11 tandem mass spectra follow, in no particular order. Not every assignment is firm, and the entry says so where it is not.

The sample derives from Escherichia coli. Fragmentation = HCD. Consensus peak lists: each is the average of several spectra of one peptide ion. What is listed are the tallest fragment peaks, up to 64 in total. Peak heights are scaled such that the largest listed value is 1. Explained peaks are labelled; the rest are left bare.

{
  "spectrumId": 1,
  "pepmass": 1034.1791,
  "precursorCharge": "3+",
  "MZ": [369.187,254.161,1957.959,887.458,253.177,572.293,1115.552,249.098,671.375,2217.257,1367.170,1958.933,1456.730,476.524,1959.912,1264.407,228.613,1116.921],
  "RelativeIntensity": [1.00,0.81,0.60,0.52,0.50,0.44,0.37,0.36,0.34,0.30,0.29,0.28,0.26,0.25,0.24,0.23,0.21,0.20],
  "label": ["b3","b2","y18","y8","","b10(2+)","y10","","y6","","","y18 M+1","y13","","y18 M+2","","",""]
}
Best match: RPDGSVIRFDGNAC[+57.0215]VLLN[+0.9840]NNSEQPIGTR (prob. 60%) / RPDGSVIRFDGNAC[+57.0215]VLLNNN[+0.9840]SEQPIGTR (prob. 25%)
The peaks do not settle the modification site.

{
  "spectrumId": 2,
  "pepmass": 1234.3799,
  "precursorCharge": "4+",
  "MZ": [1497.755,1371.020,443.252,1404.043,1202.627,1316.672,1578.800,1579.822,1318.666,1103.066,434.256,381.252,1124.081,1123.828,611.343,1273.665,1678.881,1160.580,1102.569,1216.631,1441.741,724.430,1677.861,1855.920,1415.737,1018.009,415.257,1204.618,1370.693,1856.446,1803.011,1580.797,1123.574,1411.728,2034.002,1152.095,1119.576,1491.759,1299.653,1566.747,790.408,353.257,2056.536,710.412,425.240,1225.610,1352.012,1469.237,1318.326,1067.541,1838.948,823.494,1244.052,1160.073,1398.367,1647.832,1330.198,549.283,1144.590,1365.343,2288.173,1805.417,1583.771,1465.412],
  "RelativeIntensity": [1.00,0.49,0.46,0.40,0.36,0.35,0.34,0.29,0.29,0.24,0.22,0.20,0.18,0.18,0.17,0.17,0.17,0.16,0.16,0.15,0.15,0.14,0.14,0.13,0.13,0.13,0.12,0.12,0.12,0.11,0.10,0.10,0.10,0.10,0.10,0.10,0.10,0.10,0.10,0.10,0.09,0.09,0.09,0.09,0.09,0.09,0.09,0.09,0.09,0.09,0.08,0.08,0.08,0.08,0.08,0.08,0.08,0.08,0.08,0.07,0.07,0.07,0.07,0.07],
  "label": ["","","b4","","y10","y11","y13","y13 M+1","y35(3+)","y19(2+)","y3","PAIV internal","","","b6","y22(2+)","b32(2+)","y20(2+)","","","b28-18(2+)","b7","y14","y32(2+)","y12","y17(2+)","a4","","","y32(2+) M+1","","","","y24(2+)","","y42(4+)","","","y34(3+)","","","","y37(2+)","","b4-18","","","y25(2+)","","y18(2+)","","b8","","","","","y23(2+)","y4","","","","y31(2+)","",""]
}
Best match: SLELPAIVGTGSVTSQVKN[+0.9840]DDYLILDAVN[+0.9840]NQVYVNPTNEVIDKMR (prob. 50%) / SLELPAIVGTGSVTSQVKN[+0.9840]DDYLILDAVNN[+0.9840]QVYVNPTNEVIDKMR (prob. 45%)
The peaks do not settle the modification site.

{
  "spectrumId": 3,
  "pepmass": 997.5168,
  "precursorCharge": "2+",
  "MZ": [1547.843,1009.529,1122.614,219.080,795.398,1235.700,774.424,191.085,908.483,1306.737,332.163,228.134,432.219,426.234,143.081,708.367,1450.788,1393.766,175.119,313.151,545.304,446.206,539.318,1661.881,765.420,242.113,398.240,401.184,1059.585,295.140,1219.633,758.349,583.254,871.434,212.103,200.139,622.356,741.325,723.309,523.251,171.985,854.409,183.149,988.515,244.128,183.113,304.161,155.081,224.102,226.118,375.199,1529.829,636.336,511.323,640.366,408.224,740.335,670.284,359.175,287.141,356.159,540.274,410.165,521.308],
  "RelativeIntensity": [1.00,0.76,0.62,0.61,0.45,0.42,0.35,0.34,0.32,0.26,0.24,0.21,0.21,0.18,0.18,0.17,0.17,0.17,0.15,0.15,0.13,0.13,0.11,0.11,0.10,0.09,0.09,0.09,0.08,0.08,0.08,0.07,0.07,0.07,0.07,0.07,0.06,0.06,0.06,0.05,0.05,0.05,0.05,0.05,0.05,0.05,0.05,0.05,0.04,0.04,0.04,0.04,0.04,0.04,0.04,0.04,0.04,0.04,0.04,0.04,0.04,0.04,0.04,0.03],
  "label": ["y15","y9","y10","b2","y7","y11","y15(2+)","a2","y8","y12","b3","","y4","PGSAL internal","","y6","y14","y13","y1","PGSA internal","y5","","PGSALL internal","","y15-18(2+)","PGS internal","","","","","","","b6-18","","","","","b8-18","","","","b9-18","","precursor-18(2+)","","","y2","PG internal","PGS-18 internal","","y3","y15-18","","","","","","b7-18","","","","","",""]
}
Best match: SMLN[+0.9840]PGSALLTLSYLGAER (prob. 99%)
Theoretical neutral mass: 1993.0190 Da

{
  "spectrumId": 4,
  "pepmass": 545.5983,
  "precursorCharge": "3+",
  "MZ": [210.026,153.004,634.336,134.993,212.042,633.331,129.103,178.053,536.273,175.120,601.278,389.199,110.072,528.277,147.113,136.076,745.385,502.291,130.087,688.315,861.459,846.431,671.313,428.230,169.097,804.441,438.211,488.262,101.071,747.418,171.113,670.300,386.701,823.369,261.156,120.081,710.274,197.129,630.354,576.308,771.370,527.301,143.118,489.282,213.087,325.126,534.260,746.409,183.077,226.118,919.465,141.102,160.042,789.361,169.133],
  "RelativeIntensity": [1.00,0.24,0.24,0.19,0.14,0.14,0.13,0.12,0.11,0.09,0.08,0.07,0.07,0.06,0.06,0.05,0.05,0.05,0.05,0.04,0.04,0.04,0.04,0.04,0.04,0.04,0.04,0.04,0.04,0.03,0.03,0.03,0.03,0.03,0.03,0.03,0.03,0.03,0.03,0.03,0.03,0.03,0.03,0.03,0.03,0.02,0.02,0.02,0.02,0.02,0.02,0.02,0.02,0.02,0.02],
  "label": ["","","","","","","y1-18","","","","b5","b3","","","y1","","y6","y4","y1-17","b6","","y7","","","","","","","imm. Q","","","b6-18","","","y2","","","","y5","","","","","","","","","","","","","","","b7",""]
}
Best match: RMTPDSTTDQLQNK (prob. 90%)
Theoretical neutral mass: 1633.7730 Da

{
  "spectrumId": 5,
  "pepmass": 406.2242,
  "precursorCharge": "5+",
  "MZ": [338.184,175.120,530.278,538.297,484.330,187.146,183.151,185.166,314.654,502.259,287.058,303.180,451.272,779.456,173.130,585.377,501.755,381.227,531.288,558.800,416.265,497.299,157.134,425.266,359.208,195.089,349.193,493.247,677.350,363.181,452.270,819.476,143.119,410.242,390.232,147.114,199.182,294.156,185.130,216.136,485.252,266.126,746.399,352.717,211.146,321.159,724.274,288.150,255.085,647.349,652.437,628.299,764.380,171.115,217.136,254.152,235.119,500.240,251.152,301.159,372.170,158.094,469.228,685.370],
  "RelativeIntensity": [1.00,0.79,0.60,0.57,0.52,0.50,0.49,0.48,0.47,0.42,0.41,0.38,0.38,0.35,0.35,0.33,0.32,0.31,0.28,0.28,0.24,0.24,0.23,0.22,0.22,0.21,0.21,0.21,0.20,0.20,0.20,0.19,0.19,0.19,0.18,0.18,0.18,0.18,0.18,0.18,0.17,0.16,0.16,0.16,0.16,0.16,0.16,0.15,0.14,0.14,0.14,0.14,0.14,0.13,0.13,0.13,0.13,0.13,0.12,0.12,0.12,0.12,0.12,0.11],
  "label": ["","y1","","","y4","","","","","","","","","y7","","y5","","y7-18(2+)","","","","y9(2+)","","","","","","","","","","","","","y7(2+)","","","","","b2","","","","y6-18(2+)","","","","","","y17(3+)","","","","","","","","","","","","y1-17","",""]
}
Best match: SKIFEDNSLTIGHTPLVR (prob. 90%)
Theoretical neutral mass: 2026.0847 Da

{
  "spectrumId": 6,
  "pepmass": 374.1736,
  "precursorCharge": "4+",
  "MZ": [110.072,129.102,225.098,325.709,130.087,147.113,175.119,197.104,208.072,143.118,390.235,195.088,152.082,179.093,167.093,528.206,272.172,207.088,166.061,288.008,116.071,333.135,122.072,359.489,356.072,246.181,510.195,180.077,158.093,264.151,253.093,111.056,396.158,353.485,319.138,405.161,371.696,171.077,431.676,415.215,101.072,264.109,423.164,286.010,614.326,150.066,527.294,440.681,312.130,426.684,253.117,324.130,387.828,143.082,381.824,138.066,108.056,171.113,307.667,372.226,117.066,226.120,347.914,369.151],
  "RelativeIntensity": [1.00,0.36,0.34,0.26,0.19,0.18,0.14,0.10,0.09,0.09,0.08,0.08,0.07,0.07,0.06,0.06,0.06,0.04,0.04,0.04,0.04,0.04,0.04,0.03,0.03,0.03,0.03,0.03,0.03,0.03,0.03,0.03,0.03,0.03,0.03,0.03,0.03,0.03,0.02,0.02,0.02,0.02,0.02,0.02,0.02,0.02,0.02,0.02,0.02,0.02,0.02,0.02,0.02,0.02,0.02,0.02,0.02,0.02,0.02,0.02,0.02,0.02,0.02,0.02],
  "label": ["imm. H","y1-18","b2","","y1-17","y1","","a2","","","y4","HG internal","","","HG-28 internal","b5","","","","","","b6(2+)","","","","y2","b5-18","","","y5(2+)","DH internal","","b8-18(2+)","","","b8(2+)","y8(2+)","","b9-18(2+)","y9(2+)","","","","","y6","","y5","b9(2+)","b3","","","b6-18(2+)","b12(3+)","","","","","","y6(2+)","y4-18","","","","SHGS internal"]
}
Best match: SHSTDHSGASHGSVK (prob. 99%)
Theoretical neutral mass: 1492.6655 Da

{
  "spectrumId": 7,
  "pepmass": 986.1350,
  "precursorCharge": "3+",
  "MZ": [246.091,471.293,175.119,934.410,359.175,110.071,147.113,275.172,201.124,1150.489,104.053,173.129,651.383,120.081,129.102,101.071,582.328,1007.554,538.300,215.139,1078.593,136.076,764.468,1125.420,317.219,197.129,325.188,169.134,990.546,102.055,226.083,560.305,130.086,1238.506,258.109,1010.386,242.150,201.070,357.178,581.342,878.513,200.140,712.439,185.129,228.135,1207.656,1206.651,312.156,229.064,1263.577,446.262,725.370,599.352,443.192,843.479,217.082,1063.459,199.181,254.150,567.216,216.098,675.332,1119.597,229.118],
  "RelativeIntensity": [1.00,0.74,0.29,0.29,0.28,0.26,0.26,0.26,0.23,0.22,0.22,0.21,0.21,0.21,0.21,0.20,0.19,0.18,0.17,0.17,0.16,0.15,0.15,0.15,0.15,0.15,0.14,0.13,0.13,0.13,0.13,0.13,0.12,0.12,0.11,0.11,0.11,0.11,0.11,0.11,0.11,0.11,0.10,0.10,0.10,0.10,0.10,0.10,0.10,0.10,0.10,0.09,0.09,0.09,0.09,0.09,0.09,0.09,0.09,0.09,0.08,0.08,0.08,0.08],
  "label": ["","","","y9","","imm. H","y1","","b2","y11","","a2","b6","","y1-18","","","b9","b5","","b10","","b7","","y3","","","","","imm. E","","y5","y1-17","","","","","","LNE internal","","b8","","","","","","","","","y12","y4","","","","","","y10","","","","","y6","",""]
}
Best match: SLSLHLLNEAQ[+0.9840]N[+0.9840]ELELSEGSDDNEGIK (prob. 80%) / SLSLHLLN[+0.9840]EAQN[+0.9840]ELELSEGSDDNEGIK (prob. 15%)
The peaks do not settle the modification site.

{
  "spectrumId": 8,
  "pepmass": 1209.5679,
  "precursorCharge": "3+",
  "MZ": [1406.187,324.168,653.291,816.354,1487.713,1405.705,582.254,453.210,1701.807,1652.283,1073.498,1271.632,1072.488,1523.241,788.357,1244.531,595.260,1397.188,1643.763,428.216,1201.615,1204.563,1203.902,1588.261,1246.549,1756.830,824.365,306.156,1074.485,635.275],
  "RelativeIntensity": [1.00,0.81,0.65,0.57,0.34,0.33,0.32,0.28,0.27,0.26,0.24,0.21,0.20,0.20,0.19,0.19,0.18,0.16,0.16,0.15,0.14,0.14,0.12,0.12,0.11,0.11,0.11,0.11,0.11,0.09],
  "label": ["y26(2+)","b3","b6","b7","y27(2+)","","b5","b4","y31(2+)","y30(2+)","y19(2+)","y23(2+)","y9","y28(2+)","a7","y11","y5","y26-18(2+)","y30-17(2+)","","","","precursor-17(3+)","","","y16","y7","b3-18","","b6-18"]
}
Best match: SHVEEAYPGDILGLHN[+0.9840]HGTIQIGDTFTQGEMMK (prob. 90%)
Theoretical neutral mass: 3625.6817 Da

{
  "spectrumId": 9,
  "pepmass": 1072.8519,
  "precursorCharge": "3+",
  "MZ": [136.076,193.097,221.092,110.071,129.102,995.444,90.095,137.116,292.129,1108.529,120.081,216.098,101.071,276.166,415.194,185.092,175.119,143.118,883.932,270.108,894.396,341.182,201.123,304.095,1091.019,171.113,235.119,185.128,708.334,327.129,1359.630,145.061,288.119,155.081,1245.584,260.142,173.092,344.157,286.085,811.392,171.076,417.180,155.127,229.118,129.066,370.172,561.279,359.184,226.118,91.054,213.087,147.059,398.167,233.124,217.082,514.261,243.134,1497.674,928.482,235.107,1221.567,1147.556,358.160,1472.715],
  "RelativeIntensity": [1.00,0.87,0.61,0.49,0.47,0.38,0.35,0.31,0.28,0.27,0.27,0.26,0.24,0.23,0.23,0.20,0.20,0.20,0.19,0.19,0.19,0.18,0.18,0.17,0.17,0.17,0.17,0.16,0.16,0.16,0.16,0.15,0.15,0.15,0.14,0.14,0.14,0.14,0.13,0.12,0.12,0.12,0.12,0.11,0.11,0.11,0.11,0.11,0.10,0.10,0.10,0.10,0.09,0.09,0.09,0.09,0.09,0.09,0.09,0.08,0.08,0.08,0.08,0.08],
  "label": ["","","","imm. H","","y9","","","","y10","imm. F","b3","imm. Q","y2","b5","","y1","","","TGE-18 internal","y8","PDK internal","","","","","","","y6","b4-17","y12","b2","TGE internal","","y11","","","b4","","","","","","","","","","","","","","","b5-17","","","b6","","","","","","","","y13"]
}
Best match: SGAQAVCFAPDKQQVDVINHLTGEAMTETR (prob. 90%)
Theoretical neutral mass: 3215.5339 Da

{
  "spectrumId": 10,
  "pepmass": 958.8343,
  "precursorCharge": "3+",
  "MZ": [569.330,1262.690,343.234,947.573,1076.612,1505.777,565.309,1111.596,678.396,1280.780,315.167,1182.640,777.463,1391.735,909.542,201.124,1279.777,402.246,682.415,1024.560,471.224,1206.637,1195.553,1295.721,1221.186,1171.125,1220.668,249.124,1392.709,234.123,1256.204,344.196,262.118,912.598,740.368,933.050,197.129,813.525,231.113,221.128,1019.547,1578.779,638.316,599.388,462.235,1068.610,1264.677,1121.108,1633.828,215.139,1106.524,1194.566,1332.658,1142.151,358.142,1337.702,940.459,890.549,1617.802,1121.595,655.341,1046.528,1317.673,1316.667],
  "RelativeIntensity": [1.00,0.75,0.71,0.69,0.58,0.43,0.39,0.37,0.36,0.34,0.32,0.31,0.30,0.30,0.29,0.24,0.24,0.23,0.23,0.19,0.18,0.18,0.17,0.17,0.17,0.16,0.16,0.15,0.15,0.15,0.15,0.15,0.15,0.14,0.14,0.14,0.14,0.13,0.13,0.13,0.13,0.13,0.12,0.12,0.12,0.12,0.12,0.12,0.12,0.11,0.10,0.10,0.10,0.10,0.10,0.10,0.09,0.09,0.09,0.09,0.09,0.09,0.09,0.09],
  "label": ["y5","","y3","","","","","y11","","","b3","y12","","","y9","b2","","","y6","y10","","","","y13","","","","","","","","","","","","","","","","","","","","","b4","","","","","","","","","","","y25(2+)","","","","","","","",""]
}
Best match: SLNFATSDN[+0.9840]RPLYVIASDGGLLPEPVK (prob. 80%) / SLN[+0.9840]FATSDNRPLYVIASDGGLLPEPVK (prob. 20%)
The peaks do not settle the modification site.

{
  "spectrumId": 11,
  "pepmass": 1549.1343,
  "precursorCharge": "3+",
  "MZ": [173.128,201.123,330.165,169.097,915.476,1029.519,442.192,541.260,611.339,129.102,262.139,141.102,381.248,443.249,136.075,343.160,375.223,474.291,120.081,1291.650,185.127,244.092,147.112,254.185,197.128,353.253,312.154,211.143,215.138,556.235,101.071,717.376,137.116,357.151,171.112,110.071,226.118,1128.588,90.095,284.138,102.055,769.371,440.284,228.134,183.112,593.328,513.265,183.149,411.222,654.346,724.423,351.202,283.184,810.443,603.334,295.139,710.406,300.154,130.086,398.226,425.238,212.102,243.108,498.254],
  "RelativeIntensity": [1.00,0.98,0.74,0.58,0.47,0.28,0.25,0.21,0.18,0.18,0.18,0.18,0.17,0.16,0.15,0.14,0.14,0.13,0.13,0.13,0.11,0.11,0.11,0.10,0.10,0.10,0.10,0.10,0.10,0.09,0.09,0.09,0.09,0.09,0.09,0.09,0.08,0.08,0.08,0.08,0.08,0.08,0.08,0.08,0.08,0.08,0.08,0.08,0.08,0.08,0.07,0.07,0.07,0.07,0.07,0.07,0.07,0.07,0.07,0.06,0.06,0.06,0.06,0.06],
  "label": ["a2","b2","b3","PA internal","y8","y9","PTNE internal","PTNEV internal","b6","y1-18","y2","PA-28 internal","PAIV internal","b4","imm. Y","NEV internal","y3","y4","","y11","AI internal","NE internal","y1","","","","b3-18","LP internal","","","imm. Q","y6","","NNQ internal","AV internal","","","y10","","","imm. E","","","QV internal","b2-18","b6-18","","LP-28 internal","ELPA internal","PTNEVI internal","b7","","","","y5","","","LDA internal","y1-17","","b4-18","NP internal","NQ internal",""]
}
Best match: SLELPAIVGTGSVTSQVKNDDYLILDAVNNQVYVNPTNEVIDK (prob. 90%)
Theoretical neutral mass: 4644.3810 Da